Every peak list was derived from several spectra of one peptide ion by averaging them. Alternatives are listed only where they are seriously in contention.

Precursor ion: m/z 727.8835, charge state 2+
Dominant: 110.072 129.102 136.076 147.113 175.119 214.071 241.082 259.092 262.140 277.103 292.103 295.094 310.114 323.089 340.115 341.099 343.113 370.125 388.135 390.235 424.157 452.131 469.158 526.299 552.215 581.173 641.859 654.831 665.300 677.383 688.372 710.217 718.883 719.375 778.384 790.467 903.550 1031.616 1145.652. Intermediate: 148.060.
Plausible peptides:
  GDHNQLISSIKDK: 0.99
Share of listed intensity explained: 56%
Bond coverage: 9 of 12
Protein: Hydroxyacylglutathione hydrolase GloC (gloC, P75849)
Location: 166-178
Order not fixed by the main ion series: G1-D2, S8-I10
Fragment assignments:
110.072  H immonium
129.102  y1-H2O
147.113  y1
262.140  y2
292.103  b3-H2O
310.114  b3
390.235  y3
424.157  b4
552.215  b5
641.859  y11++
654.831  b12++
665.300  b6
677.383  y6
718.883  p-H2O++
719.375  p-NH3++
778.384  b7
790.467  y7
903.550  y8
1031.616  y9
1145.652  y10

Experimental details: Organism of origin: Escherichia coli. Note that fragmentation was by HCD.